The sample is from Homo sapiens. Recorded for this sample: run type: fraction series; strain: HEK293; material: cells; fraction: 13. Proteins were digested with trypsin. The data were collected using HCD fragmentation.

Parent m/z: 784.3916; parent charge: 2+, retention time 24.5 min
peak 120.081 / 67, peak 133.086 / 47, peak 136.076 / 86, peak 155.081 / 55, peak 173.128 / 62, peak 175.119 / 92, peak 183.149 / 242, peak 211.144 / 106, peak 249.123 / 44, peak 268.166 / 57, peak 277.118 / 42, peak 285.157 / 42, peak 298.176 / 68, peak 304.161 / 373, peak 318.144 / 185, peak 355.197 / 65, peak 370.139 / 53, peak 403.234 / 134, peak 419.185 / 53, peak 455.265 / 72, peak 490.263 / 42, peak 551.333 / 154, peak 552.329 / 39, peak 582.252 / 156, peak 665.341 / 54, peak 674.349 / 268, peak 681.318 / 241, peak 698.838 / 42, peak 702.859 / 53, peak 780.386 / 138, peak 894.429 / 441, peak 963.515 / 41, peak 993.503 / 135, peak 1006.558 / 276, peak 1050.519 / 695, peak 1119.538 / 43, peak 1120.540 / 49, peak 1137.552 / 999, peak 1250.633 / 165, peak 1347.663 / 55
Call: YGPLSGVNVVYDQ(+0.98)R
P(correct): 99%
Mods: deamidation on Q13 | Molecular formula: C70H106N18O23 | Theoretical neutral mass: 1566.7678 Da | Error: +0.5 ppm | Share of listed intensity explained: 80% | Bond coverage: 12 of 13 | Protein: Transformer-2 protein homolog alpha (TRA2A, Q13595) | Organism: Homo sapiens
Peak annotations: 175.119: y1; 304.161: y2; 419.185: y3; 582.252: y4; 681.318: y5; 780.386: y6; 894.429: y7; 993.503: y8; 1050.519: y9; 1137.552: y10; 1250.633: y11; 702.859: y13++; 318.144: b3; 674.349: b7; 1119.538: y10-H2O; 665.341: y12-H2O++; 155.081: internal GP; 183.149: internal PL-CO; 211.144: internal PL; 268.166: internal GPL; 298.176: internal PLS; 355.197: internal GPLS; 136.076: imm. Y; 1120.540: y10-H2O isotope